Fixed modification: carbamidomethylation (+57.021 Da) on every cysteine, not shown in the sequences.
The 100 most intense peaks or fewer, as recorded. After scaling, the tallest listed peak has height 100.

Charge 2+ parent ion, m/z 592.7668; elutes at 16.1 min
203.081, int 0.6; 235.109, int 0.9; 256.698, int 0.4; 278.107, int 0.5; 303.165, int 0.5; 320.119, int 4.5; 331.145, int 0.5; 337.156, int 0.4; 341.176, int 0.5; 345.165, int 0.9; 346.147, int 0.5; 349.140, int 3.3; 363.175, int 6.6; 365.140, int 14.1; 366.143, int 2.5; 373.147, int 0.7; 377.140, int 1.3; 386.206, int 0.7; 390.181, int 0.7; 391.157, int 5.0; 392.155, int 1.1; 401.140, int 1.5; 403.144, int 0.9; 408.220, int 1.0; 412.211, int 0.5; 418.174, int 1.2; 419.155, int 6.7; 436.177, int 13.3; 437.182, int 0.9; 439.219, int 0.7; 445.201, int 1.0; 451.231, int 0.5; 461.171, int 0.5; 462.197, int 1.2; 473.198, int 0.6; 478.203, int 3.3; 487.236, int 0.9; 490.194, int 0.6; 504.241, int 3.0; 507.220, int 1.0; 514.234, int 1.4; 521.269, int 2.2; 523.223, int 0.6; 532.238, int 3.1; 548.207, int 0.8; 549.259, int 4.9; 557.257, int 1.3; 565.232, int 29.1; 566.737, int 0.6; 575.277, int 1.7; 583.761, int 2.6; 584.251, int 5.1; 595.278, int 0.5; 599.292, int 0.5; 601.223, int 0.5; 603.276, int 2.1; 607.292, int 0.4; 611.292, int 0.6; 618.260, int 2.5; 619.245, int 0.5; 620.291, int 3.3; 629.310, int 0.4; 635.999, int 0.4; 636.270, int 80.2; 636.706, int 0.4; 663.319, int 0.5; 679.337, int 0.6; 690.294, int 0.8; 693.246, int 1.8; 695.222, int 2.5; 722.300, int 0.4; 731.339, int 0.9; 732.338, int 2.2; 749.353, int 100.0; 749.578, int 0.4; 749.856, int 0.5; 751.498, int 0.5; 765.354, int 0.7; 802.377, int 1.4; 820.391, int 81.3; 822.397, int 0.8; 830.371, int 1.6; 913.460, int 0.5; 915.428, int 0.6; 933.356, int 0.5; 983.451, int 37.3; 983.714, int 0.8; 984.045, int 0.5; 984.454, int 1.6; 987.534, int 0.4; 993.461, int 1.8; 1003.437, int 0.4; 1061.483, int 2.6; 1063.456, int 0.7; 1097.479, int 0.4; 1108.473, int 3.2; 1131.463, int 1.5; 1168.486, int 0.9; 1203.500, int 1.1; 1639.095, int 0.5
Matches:
1) SNYALASDGMR (0.99)
Chemical formula: C48H77N15O18S
Monoisotopic mass: 1183.5292 Da
Mass error: -8.5 ppm
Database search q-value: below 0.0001
Protein match: Dipeptidyl-peptidase V (PDIGIT_LOCUS14512, A0A9W4XWS1)
Protein positions: 201-211
Species: Periconia digitata
Neutral mass: 1183.519 Da
Annotated peaks:
| m/z | ion |
|---|---|
| 363.175 | y3 |
| 478.203 | y4 |
| 565.232 | y5 |
| 636.270 | y6 |
| 749.353 | y7 |
| 820.391 | y8 |
| 983.451 | y9 |
| 1097.479 | y10 |
| 365.140 | b3 |
| 436.177 | b4 |
| 549.259 | b5 |
| 620.291 | b6 |
| 345.165 | y3-H2O |
| 346.147 | y3-NH3 |
| 461.171 | y4-NH3 |
| 548.207 | y5-NH3 |
| 618.260 | y6-H2O |
| 619.245 | y6-NH3 |
| 731.339 | y7-H2O |
| 802.377 | y8-H2O |
| 419.155 | b4-NH3 |
| 532.238 | b5-NH3 |
| 603.276 | b6-NH3 |
| 690.294 | b7-NH3 |
| 521.269 | a5 |
| 583.761 | precursor-H2O++ |
| 584.251 | precursor-NH3++ |
| 366.143 | b3 13C |
| 437.182 | b4 13C |
| 984.454 | y9 13C |

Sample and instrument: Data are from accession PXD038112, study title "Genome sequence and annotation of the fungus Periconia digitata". Sampled organism(s): Periconia digitata. Proteomic data were generated to support genome annotation of the fungus Periconia digitata, grown in several liquid media. Mycelium proteins were extracted sequentially with different buffers and analysed by LC-MS/MS. Conditions of this sample: strain: Y3 (CNCM I-4278); material: mycelium. The sample was digested using trypsin. Spectra were acquired on timsTOF Pro.